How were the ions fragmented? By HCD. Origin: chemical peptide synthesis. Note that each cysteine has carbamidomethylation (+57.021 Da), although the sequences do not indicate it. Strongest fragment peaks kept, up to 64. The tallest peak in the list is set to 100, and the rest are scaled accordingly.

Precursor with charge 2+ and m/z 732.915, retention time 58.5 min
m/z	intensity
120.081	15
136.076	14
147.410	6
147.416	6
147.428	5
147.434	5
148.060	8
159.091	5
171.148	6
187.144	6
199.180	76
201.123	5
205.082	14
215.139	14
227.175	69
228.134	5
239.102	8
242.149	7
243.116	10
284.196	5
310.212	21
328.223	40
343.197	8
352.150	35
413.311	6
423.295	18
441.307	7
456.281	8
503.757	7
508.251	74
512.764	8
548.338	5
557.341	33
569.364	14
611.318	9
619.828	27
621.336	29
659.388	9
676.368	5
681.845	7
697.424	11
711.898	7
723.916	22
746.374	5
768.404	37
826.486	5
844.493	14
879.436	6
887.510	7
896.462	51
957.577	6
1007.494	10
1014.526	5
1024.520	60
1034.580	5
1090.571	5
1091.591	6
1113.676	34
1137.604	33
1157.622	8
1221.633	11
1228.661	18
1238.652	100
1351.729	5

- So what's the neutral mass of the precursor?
  Neutral mass = 2 × (m/z − 1.00728) = 1463.815 Da.

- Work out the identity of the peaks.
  {"148.060": "y1", "205.082": "y2", "352.150": "y3", "508.251": "y4", "621.336": "y5", "768.404": "y6", "896.462": "y7", "1024.520": "y8", "512.764": "y8++", "1137.604": "y9", "1238.652": "y10", "619.828": "y10++", "1351.729": "y11", "676.368": "y11++", "227.175": "b2", "328.223": "b3", "441.307": "b4", "569.364": "b5", "697.424": "b6", "844.493": "b7", "957.577": "b8", "1113.676": "b9", "557.341": "b9++", "659.388": "b11++", "879.436": "y7-NH3", "1007.494": "y8-NH3", "503.757": "y8-H2O++", "1221.633": "y10-NH3", "611.318": "y10-NH3++", "310.212": "b3-H2O", "423.295": "b4-H2O", "826.486": "b7-H2O", "548.338": "b9-H2O++", "199.180": "a2", "413.311": "a4", "187.144": "int(IT-CO)", "215.139": "int(IT)", "242.149": "int(LQ)", "343.197": "int(TLQ)", "456.281": "int(ITLQ)", "120.081": "immonium F"}

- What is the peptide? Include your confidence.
  IITLQQFLRFGE (near certain)

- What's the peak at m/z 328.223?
  The ion b3 accounts for m/z 328.223: the first 3 residues (IIT), charge 1+.

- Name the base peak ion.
  The ion y10 accounts for m/z 1238.652: the last 10 residues (TLQQFLRFGE), charge 1+.

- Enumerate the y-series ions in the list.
  y1, y2, y3, y4, y5, y6, y7, y8, y9, y10 and y11.